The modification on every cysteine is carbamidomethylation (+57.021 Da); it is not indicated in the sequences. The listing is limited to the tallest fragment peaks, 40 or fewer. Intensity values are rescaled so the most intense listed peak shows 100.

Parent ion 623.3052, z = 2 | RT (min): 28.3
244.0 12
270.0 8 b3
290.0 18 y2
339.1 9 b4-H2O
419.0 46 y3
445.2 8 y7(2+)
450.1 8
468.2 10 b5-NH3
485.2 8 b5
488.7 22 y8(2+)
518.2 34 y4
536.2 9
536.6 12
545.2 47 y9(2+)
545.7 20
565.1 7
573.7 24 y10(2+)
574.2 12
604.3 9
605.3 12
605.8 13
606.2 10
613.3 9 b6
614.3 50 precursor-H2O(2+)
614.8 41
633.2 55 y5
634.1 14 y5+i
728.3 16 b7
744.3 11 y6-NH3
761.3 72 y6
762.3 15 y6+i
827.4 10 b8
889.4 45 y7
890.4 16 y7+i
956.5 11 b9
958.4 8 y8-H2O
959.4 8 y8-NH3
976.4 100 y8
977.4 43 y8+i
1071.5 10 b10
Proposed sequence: VGLSQQDVEDR
Chance of being right: 0.99
Other possibilities: none close
Modified residues: none
Elemental formula: C50H84N16O21
Error: -3.1 ppm
Backbone bonds with an ion: 10 of 10
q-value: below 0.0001
Precursor neutral mass: 1244.596 Da

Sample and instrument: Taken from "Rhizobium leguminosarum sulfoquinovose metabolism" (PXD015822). In terms of species, the sample is from Rhizobium cf. leguminosarum. Experimental condition: material: whole cell lysate; treatment: sulfoquinovose. For digestion, trypsin was used. MS2 spectra: CID, acquired on LTQ Orbitrap Elite. MS2 resolution: low (0.5 m/z tolerance).